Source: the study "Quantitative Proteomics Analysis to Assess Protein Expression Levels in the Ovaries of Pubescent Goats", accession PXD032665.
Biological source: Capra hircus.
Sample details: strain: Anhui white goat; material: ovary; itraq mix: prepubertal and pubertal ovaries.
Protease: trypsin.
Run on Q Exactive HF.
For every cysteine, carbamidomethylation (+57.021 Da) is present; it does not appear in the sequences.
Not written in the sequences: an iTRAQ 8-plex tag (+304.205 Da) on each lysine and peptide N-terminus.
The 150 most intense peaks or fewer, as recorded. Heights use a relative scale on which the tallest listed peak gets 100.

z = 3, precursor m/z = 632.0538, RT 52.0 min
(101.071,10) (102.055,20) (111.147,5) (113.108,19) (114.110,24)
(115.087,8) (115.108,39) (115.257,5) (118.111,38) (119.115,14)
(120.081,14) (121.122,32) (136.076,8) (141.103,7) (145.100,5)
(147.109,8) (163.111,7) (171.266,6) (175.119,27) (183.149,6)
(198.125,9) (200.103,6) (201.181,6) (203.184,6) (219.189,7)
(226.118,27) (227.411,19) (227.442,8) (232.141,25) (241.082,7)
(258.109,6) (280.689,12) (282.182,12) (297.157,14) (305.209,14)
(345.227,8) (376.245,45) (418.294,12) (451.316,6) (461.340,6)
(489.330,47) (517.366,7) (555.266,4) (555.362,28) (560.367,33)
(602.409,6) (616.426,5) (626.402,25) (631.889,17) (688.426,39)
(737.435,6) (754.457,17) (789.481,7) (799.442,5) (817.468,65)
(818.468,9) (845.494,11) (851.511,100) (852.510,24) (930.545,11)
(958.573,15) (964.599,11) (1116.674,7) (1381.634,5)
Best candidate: ALAQEILPQAPIAVR [confident]
Molecular formula: C79[13C]7H148N23[15N]O23
Monoisotopic mass: 1893.1354 Da
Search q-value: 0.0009
Measured neutral mass: 1893.140 Da
Matched peaks: 851.511 is y8, 817.468 is b5, 489.330 is b2, 376.245 is b1, 115.108 is reporter, 688.426 is b4, 118.111 is reporter, 560.367 is b3, 121.122 is reporter, 555.362 is y5, 226.118 is internal-PQ, 175.119 is y1, 626.402 is y6, 852.510 is y8 M+1, 114.110 is reporter, 102.055 is imm E, 113.108 is reporter, 754.457 is y7, 119.115 is reporter, 297.157 is internal-PQA, 282.182 is internal-API, 964.599 is y9, 930.545 is b6, 101.071 is imm Q, 198.125 is internal-PQ-CO, 818.468 is b5 M+1, 345.227 is y3, 789.481 is a5, 737.435 is y7-NH3, 258.109 is internal-QE, 200.103 is internal-AQ, 461.340 is a2